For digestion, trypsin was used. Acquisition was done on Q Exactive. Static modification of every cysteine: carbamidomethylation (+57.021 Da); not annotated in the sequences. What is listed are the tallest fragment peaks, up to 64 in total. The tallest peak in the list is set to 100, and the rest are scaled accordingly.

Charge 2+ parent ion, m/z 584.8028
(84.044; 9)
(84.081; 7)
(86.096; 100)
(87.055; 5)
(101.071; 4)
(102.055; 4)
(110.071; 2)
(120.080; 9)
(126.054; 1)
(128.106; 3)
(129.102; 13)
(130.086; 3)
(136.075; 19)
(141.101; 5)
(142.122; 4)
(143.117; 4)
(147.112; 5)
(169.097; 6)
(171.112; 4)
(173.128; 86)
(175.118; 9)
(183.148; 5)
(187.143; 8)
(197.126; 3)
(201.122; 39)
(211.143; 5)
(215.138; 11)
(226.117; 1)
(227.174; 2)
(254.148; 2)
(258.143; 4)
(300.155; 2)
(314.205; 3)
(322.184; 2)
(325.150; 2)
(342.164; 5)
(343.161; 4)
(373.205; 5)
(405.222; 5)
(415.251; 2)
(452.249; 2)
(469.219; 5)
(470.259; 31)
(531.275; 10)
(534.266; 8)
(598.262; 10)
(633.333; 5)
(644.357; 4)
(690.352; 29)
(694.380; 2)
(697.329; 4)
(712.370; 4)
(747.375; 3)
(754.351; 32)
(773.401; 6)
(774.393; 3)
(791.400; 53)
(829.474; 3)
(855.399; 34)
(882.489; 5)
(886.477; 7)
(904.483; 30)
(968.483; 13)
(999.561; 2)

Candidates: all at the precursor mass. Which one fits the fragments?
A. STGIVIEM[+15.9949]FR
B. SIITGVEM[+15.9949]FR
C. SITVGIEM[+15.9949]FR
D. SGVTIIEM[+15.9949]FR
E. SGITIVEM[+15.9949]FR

Option B: SIITGVEM[+15.9949]FR.

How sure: near certain
What each peak is:
86.096,imm(L/I)
173.128,a2
791.400,y7-CH4SO
201.122,b2
855.399,y7
754.351,y6
904.483,y8-CH4SO
690.352,y6-CH4SO
968.483,y8
215.138,internal-IT
598.262,y4
84.044,imm(E-H2O)
175.118,y1
120.080,imm(F)
534.266,y4-CH4SO
187.143,internal-IT-CO
405.222,y3-CH4SO
469.219,y3
633.333,y5-CH4SO
697.329,y5
258.143,internal-TGV
102.055,imm(E)
314.205,b3
197.126,internal-IT-H2O
227.174,internal-II
322.184,y2
415.251,b4